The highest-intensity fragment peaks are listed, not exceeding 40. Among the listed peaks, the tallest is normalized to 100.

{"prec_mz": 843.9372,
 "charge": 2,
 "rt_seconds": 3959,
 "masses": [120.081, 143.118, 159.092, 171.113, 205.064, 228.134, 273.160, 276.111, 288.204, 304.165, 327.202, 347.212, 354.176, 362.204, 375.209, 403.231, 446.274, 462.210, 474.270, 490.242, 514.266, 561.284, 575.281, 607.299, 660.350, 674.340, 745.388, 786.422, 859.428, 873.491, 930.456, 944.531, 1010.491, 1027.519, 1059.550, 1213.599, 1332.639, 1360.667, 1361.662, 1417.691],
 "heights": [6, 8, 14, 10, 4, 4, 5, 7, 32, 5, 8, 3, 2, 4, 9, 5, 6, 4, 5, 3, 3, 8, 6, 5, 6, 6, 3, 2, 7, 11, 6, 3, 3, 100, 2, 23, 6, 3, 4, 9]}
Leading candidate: AVVGFWPANAVGDDIR (confident)
Modified residues: none
Molecular formula: C77H115N21O22
Intensity explained: 80%
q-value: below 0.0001
Order not fixed by the main ion series: A1-V2, G12-D13, I15-R16
Ions assigned:
* 1027.519 = y10
* 288.204 = y2
* 1213.599 = y11
* 159.092 = Imm-W
* 171.113 = b2
* 1417.691 = y13
* 143.118 = a2
* 327.202 = b4
* 859.428 = y8
* 120.081 = Imm-F
* 674.340 = y6
* 446.274 = a5
* 575.281 = y5
* 660.350 = b6
* 930.456 = y9
* 474.270 = b5
* 403.231 = y3
* 304.165 = internal VGF
* 607.299 = y11^2
* 1361.662 = y12 13C
* 228.134 = internal AVG
* 1360.667 = y12
* 1010.491 = y10-NH3
* 745.388 = y7
* 514.266 = y10^2
* 354.176 = internal PANA

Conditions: The sample originates from Brucella abortus. Conditions of this sample: strain: 104-M; material: cells. Proteins were cut into peptides with trypsin. Spectra from Q Exactive.